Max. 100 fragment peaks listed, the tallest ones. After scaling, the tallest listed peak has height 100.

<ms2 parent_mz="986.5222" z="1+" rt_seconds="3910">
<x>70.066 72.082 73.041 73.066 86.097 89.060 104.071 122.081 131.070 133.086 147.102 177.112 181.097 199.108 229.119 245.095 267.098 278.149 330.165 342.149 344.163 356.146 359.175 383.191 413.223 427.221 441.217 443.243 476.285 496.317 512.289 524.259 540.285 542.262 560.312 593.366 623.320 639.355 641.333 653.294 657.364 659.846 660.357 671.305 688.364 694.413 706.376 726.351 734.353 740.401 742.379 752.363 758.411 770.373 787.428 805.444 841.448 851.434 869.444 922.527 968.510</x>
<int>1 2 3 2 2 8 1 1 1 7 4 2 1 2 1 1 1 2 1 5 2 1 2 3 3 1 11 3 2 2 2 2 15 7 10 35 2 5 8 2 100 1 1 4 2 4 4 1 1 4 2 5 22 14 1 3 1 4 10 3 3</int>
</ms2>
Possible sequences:
1. VETPPM(ox)VVV: 0.99
Modifications: oxidation on M6
Elemental formula: C44H75N9O14S
Intensity explained: 76%
Bond coverage: 6 of 8
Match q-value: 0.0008
From protein: Large ribosomal subunit protein uL3 (RPL3, P39023)
Location: 79-87
Order taken from the database: V1-E2, P5-M6
Labelled peaks:
mz,ion
70.07,imm. P
72.08,imm. V
181.10,int(TP-H2O)
199.11,int(TP)
229.12,b2
245.10,int(PM(ox))
330.17,b3
342.15,int(PPM(ox))
344.16,int(PM(ox)V)
427.22,b4
441.22,int(PPM(ox)V)
540.29,int(PPM(ox)VV)
560.31,y5
593.37,y6-CH4SO
653.29,b6-H2O
657.36,y6
671.31,b6
694.41,y7-CH4SO
706.38,b7-CH4SO
740.40,y7-H2O
742.38,a7
752.36,b7-H2O
758.41,y7
770.37,b7
805.44,b8-CH4SO
841.45,a8
851.43,b8-H2O
869.44,b8
922.53,parent-CH4SO
968.51,parent-H2O

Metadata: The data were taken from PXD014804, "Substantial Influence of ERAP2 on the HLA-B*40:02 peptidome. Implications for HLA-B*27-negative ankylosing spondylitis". Taxonomy: Homo sapiens. The experiment did not involve protease digestion of the sample. Measured on Q Exactive (HCD).